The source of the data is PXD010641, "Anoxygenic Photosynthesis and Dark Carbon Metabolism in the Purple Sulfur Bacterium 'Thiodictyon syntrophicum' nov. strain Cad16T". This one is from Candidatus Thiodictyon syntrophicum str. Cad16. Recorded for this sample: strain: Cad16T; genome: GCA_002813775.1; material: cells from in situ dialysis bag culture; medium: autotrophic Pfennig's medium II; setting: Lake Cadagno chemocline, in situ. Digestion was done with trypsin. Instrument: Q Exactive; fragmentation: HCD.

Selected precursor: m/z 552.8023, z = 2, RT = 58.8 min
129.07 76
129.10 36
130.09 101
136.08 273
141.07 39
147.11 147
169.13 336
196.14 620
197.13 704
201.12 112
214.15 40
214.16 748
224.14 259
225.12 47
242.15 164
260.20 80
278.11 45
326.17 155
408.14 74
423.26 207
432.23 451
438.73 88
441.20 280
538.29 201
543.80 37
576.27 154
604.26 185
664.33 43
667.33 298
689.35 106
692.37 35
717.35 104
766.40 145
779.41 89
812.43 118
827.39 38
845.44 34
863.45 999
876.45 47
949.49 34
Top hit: QLPVEDYLK (prob. 99%)
Mods: none | Molecular formula: C51H81N11O16 | Calculated mass: 1103.5863 Da | Bonds covered: 7 of 8 | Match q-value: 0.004 | Protein match: Pyruvate ferredoxin oxidoreductase (THSYN_07085, A0A2K8U567) | Protein positions: 285-293 | Taxon: Candidatus Thiodictyon | Measured neutral mass: 1103.590 Da | Order not shown by the fragments: Q1-L2
Fragment matches: {"129.10": "y1-H2O", "130.09": "y1-NH3", "136.08": "imm. Y", "147.11": "y1", "169.13": "internal PV-CO", "197.13": "internal PV", "214.16": "a2", "224.14": "b2-H2O", "225.12": "b2-NH3", "242.15": "b2", "260.20": "y2", "326.17": "internal PVE", "408.14": "internal EDY", "423.26": "y3", "432.23": "y7 2+", "441.20": "internal PVED", "538.29": "y4", "543.80": "parent-H2O 2+", "604.26": "internal PVEDY", "664.33": "b6-H2O", "667.33": "y5", "717.35": "internal PVEDYL", "766.40": "y6", "827.39": "b7-H2O", "845.44": "y7-H2O", "863.45": "y7"}